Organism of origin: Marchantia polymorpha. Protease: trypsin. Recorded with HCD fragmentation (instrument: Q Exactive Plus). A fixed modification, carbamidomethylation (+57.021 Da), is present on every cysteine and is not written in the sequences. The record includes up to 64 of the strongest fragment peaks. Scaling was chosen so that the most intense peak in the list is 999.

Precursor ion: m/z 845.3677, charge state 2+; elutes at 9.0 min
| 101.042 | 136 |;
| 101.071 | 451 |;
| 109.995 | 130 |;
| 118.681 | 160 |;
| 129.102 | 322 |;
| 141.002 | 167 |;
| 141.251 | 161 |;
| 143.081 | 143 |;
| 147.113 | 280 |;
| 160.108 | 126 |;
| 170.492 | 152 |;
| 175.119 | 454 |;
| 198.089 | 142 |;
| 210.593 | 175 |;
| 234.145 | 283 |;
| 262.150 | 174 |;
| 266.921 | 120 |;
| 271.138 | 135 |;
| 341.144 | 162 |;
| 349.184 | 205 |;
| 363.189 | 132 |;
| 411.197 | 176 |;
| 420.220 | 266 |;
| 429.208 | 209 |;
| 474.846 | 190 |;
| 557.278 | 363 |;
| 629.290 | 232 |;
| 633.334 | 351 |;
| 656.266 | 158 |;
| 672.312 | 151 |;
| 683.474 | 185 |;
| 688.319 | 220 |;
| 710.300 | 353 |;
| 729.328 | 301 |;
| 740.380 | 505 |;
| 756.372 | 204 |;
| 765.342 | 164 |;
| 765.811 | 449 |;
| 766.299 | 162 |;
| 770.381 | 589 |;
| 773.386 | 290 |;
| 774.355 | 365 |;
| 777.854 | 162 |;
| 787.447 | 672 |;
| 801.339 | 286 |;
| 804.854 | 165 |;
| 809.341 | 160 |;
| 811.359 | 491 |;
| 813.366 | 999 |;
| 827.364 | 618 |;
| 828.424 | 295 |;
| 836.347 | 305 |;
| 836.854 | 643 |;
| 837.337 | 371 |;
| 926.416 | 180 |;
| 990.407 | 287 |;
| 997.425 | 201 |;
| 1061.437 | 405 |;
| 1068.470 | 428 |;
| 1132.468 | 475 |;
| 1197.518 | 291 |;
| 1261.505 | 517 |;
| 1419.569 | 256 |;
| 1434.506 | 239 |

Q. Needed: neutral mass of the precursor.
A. 1688.721 Da [(m/z − 1.00728) × 2].

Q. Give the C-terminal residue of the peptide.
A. Arginine, R.

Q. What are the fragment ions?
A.
813.366 → p-CH4SO++
836.854 → p-NH3++
1261.505 → y_12
1132.468 → y_11
175.119 → y_1
101.071 → Imm-Q
765.811 → y_15-NH3++
1061.437 → y_10
557.278 → y_5
710.300 → y_14++
836.347 → p-H2O++
729.328 → y_7
1197.518 → y_12-CH4SO
990.407 → y_9
801.339 → y_16-NH3++
420.220 → y_4
1419.569 → y_14
629.290 → b_7
429.208 → b_5
349.184 → y_3
411.197 → b_5-H2O
262.150 → y_2
341.144 → b_4-NH3
672.312 → y_6
143.081 → b_2
271.138 → b_3

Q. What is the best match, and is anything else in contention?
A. {"AAQSAEAAM(ox)NGDHASSR": 0.99}

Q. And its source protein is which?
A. Translation initiation factor eIF2B subunit alpha (Mp_1g27840, A0AAF6AV13), residues 82 to 98; number of other genes with the same peptide: 1.

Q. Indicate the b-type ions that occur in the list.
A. b2, b3, b5 and b7.